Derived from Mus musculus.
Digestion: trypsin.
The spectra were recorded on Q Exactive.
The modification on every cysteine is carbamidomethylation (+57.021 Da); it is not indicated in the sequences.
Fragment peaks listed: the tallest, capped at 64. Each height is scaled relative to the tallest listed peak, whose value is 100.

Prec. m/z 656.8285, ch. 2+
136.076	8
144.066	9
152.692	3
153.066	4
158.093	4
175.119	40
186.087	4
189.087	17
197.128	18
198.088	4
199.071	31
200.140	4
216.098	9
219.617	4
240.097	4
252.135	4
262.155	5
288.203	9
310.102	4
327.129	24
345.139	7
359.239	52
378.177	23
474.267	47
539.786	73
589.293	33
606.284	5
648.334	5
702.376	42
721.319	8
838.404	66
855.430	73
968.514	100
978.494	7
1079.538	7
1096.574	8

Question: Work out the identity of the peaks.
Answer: 158.09 = y1-NH3 | 175.12 = y1 | 189.09 = a2 | 199.07 = b2-H2O | 288.20 = y2 | 327.13 = b3-H2O | 345.14 = b3 | 359.24 = y3 | 474.27 = y4 | 539.79 = y9-H2O 2+ | 589.29 = y5 | 702.38 = y6 | 838.40 = y7-NH3 | 855.43 = y7 | 968.51 = y8 | 1079.54 = y9-NH3 | 1096.57 = y9

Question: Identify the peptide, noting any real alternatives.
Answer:
1) DTQLH[Oxidation]LDDALR [probable]